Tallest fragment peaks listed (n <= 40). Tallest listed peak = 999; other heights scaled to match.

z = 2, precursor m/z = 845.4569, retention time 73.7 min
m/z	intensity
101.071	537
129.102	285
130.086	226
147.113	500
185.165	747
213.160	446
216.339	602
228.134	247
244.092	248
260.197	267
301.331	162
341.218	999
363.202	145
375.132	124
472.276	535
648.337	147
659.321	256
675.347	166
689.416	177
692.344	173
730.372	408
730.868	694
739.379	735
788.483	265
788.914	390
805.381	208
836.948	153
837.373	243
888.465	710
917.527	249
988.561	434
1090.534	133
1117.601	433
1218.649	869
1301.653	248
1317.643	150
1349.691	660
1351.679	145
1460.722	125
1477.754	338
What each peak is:
* 147.113 = y1 +K
* 260.197 = y2 +I
* 363.202 = y3 +C
* 689.416 = y6 +RGL
* 788.483 = y7 +V
* 917.527 = y8 +E
* 988.561 = y9 +A
* 1117.601 = y10 +E
* 1218.649 = y11 +T
* 1349.691 = y12 +M
* 675.347 = y12^2
* 1477.754 = y13 +Q
* 739.379 = y13^2
* 788.914 = y14^2 +V
* 213.160 = b2 +IV
* 341.218 = b3 +Q
* 129.102 = y1-H2O
* 130.086 = y1-NH3
* 1460.722 = y13-NH3
* 730.372 = y13-H2O^2
* 730.868 = y13-NH3^2
* 185.165 = a2
* 836.948 = precursor-NH3^2
* 228.134 = internal-VQ
* 101.071 = imm Q
Proposed sequence: IVQMTEAEVRGLCIK
Confidence: firm
Mods: none | Formula: C72H128N20O22S2 | Theoretical neutral mass: 1688.8953 Da | Matched intensity: 72% | Cleavages seen: 12 of 14 | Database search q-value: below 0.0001 | Protein: Serine/threonine-protein phosphatase PP1-beta catalytic subunit (Ppp1cb, P62141) | Protein positions: 26-40 | Organism: Mus musculus | Neutral mass: 1688.899 Da | Residues the ladder does not order: R10-L12
Likely interfering peptide: QDMPNAM[Oxidation]PVSELTDK [z=2] - b2 244.092, b3 375.132, y6 692.344, y8 888.465, y12 1317.643

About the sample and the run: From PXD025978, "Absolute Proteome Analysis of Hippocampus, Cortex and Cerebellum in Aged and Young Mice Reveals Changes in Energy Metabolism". Taxonomy: Mus musculus. Conditions of this sample: strain: C57BL/10J; extract: SDS lysate, MED FASP LysC and trypsin digest. Peptides were produced with trypsin as the protease. Tandem mass spectra were obtained on Q Exactive HF by means of HCD fragmentation.